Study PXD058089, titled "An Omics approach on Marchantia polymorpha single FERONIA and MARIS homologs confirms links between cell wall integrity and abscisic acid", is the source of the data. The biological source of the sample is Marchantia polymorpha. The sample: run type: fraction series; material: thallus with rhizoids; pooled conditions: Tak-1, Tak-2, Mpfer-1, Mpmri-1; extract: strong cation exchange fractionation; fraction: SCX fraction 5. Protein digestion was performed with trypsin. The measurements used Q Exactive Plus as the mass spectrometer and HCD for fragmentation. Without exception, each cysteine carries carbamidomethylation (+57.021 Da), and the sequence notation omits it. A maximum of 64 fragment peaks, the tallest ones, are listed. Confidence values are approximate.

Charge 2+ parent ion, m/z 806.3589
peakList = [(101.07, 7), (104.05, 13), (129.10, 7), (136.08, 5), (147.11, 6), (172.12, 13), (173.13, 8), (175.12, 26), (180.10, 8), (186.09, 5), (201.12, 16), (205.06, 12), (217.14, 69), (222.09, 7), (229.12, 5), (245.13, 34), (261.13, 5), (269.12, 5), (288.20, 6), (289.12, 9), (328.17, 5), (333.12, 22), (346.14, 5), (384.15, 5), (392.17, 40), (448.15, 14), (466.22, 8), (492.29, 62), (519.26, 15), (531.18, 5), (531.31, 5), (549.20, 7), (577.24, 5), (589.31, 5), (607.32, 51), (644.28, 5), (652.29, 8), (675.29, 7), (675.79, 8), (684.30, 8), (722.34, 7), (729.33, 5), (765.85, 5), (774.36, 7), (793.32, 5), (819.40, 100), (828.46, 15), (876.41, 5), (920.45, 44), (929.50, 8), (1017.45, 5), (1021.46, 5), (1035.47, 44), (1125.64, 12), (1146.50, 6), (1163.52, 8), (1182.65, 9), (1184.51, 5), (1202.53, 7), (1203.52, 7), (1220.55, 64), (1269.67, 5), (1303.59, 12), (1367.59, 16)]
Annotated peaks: 175.12 = y1 +R; 288.20 = y2 +L; 492.29 = y4 +GF; 607.32 = y5 +N[Deamidated]; 722.34 = y6 +D; 819.40 = y7 +P; 920.45 = y8 +T; 1035.47 = y9 +D; 1163.52 = y10 +Q; 1220.55 = y11 +G; 1367.59 = y12 +M[Oxidation]; 684.30 = y12++; 245.13 = b2 +MI; 392.17 = b3 +M[Oxidation]; 577.24 = b5 +GQ; 793.32 = b7 +DT; 1017.45 = y9-H2O; 1146.50 = y10-NH3; 1203.52 = y11-NH3; 1303.59 = y12-CH4SO; 675.29 = y12-H2O++; 675.79 = y12-NH3++; 328.17 = b3-CH4SO; 729.33 = b7-CH4SO; 217.14 = a2; 774.36 = precursor-CH4SO++; 186.09 = int. GQ; 205.06 = int. M[Oxidation]G; 261.13 = int. IM[Oxidation]; 333.12 = int. M[Oxidation]GQ; 448.15 = int. M[Oxidation]GQD; 101.07 = Imm-Q; 104.05 = Imm-M
Best hit: MIM[Oxidation]GQDTPDN[Deamidated]GFLR [high]
Elemental formula: C67H106N18O24S2
Mass error: -2.3 ppm
Explained intensity: 76%
Cleavages seen: 11 of 13
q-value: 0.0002
Protein match: ABC transporter domain-containing protein (AXG93_531s1170, A0A176VP08)
Residues: 470-483
Organism: Marchantia polymorpha
Neutral mass: 1610.703 Da
Residues the ladder does not order: M1-I2, G11-F12